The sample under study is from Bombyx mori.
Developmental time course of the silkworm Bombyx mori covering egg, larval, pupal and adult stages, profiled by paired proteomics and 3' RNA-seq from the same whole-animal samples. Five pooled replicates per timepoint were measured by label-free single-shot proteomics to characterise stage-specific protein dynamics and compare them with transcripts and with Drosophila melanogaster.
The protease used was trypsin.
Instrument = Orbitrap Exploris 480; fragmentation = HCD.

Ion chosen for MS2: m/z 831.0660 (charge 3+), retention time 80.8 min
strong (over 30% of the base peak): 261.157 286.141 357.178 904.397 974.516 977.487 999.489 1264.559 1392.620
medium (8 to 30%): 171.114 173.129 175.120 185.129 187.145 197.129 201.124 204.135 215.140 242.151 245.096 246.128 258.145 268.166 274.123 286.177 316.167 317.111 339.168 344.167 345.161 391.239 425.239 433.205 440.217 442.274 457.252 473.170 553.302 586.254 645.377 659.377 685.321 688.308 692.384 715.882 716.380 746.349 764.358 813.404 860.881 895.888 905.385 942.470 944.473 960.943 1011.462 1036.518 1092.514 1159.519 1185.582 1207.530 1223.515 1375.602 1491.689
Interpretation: DGLALTLSNDVQGDDGRPAYGDGK(+57.02)
P(correct): 0.70
Precursor neutral mass: 2490.176 Da
Peak identities:
y1: 204.135
y2: 261.157
y4: 433.205
y7: 764.358
y9: 977.487
y10: 1092.514
y11: 1207.530
y12: 1264.559
y13: 1392.620
y14: 1491.689
y14^2+: 746.349
y16^2+: 860.881
y17^2+: 904.397
y18^2+: 960.943
y19^2+: 1011.462
b3: 286.141
b4: 357.178
y13-17: 1375.602
y13-17^2+: 688.308
y17-17^2+: 895.888
b4-18: 339.168
b6-18: 553.302
a3: 258.145
internal GL: 171.114
internal LS-28: 173.129
internal LA: 185.129
internal LT-28: 187.145
internal LT-18: 197.129
internal LS: 201.124
internal LT: 215.140
internal GLA: 242.151
internal ALT-18: 268.166
internal ALT: 286.177
internal SND: 317.111